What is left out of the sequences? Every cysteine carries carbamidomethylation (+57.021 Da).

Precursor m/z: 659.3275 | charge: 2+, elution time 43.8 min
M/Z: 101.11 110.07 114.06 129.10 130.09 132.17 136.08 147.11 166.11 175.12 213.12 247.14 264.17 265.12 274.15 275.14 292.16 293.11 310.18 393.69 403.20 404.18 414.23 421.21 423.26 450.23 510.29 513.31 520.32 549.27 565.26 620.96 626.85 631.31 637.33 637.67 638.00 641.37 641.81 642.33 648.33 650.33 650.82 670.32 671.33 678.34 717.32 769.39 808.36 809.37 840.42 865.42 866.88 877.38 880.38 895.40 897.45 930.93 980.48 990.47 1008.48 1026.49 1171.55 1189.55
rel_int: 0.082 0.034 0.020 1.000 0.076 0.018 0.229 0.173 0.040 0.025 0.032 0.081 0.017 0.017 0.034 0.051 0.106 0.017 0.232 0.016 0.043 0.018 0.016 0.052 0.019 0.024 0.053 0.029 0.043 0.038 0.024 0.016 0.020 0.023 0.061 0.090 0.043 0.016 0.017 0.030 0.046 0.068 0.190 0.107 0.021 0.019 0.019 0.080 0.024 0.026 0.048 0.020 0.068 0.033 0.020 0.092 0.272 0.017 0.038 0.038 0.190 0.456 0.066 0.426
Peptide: KYEGAVCSIYK (confident)
Modified residues: only the fixed ones; Elemental formula: C59H92N14O18S; Precursor error: -2.3 ppm; Intensity explained: 80%; Backbone bonds with an ion: 10 of 10; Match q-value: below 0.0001; Precursor neutral mass: 1316.640 Da; Order not shown by the fragments: none
Assigned peaks:
- 101.11: a1
- 129.10: y1-H2O
- 130.09: y1-NH3
- 136.08: immonium Y
- 147.11: y1
- 264.17: a2
- 265.12: internal YE-CO
- 274.15: b2-H2O
- 275.14: b5^2
- 292.16: b2
- 293.11: internal YE
- 310.18: y2
- 403.20: b3-H2O
- 404.18: b3-NH3
- 423.26: y3
- 510.29: y4
- 549.27: b5
- 648.33: b6
- 650.82: parent-NH3^2
- 670.32: y5
- 769.39: y6
- 808.36: b7
- 840.42: y7
- 877.38: b8-H2O
- 895.40: b8
- 897.45: y8
- 980.48: a9
- 990.47: b9-H2O
- 1008.48: b9
- 1026.49: y9
- 1171.55: b10
- 1189.55: y10

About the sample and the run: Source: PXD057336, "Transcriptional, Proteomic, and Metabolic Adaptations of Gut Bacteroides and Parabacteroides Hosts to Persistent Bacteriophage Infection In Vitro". Protein digestion was performed with trypsin. Acquired on Orbitrap Exploris 480 with HCD.